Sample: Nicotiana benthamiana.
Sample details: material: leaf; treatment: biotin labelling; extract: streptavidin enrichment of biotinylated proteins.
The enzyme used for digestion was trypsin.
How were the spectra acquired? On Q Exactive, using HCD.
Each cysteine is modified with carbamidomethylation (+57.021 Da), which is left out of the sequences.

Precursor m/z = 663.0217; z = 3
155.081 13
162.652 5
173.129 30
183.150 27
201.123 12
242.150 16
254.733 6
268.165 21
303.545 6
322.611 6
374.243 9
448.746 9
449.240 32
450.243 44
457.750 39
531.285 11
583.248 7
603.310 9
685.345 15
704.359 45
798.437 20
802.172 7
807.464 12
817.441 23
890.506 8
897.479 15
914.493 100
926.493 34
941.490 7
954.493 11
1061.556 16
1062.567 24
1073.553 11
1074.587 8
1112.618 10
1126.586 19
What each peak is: int(LQ) (242.150), y3 (374.243), y8-18^2 (448.746), y8-17^2 (449.240), y8^2 (457.750), y9^2 (531.285), y5 (603.310), b6 (685.345), y6 (704.359), b7 (798.437), y7 (817.441), y8-17 (897.479), y8 (914.493), b8 (926.493), y9 (1061.556), b9 (1073.553)
Peptide call: IKENAELQFPITNDNIK
Assignment confidence: near certain, 99%
PTMs: none; Formula: C88H143N23O29; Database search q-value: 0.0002; Order not shown by the fragments: I1-E6, N13-D14, N15-K17